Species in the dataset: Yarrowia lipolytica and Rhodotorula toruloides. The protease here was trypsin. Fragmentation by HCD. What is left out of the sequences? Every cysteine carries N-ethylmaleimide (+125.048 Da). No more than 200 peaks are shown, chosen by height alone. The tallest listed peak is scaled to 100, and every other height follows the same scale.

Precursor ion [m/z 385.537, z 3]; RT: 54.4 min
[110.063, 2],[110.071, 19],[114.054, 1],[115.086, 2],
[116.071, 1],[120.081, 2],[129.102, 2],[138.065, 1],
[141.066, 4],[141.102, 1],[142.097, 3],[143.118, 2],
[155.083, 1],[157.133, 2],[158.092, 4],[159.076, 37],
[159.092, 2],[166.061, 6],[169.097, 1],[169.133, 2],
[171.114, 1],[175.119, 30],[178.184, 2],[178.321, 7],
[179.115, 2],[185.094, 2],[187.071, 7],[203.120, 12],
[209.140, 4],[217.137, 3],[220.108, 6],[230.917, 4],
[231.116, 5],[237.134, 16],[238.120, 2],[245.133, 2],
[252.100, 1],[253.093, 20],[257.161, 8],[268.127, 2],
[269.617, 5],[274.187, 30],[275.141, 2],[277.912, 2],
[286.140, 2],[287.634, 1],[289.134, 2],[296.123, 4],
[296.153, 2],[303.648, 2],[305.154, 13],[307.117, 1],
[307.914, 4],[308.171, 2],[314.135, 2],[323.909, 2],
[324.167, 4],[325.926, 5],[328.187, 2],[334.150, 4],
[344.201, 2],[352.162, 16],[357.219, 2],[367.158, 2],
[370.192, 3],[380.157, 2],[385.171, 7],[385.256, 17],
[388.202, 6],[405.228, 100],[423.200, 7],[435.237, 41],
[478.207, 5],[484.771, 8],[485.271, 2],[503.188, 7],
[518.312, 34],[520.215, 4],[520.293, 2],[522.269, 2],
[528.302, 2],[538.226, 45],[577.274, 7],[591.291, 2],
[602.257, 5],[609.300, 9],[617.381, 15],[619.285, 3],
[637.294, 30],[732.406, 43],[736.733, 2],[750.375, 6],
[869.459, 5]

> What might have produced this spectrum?
DAVHDVLMVR - near certain, 99%

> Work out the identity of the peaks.
405.228 = y(3), 538.226 = b(5), 732.406 = y(6), 435.237 = y(7)++, 159.076 = a(2), 518.312 = y(4), 637.294 = b(6), 175.119 = y(1), 274.187 = y(2), 253.093 = int(HD), 110.071 = imm. H, 352.162 = int(VHD), 237.134 = int(VH), 617.381 = y(5), 203.120 = y(3)++, 609.300 = a(6), 484.771 = y(8)++, 257.161 = y(2)-NH3, 187.071 = b(2), 423.200 = b(4), 750.375 = b(7), 388.202 = y(3)-NH3, 269.617 = b(5)++, 869.459 = y(7), 231.116 = int(MV), 520.215 = b(5)-H2O, 158.092 = y(1)-NH3, 209.140 = int(VH-CO), 619.285 = b(6)-H2O, 217.137 = int(LM-CO), 520.293 = y(9)++, 286.140 = b(3), 268.127 = b(3)-H2O, 485.271 = y(8)++ 13C, 308.171 = int(AVH), 143.118 = int(AV-CO), 328.187 = int(DVL), 245.133 = int(LM), 344.201 = int(VLM), 171.114 = int(AV)

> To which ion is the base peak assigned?
m/z 405.228 is due to y(3), that is, the last 3 residues (MVR), charge 1+.

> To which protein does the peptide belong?
Alpha/beta hydrolase fold-3 domain containing protein (Rt10032_c03g1383, A0A511KBQ6, Rhodotorula toruloides), residues 393 to 402 (shared; other genes: 3).

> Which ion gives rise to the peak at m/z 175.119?
The peak at m/z 175.119 is the ion y(1), which here means the last residue (R), charge 1+.